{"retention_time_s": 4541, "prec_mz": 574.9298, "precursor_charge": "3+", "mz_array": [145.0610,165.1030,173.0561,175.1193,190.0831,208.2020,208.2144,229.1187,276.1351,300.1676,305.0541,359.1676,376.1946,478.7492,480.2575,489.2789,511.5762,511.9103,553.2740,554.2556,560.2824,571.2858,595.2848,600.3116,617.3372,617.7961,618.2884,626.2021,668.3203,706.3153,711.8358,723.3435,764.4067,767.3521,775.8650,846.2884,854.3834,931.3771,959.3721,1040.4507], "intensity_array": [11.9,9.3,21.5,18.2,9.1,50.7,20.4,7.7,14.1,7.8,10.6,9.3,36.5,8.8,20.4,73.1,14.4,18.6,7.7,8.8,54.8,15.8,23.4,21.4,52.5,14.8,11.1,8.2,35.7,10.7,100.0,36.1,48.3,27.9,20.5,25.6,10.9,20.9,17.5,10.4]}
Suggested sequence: GDQSTDYGIFQINSR with a sodium ion in place of a proton (+21.982 Da) (unlocalised)
Match probability: 0.90
Protein match: Lysozyme C-2 (Lyz2, P08905)
Organism: Mus musculus
Ion assignments:
145.0610,a_2
173.0561,b_2
175.1193,y_1
276.1351,internal FQ
300.1676,y_5-H2O(2+)
359.1676,y_3-NH3
376.1946,y_3
489.2789,y_4
600.3116,y_5-NH3
617.3372,y_5
617.7961,y_10(2+)
626.2021,b_6
668.3203,y_11(2+)
711.8358,y_12(2+)
764.4067,y_6
767.3521,y_13-NH3(2+)
775.8650,y_13(2+)
846.2884,b_8
931.3771,a_9
959.3721,b_9

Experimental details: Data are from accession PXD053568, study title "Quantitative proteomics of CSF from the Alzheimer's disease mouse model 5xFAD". In terms of species, the sample is from Mus musculus. Experimental condition: material: cerebrospinal fluid. The proteins underwent trypsin digestion. The mass spectrometer used was Q Exactive HF, with HCD as the fragmentation method.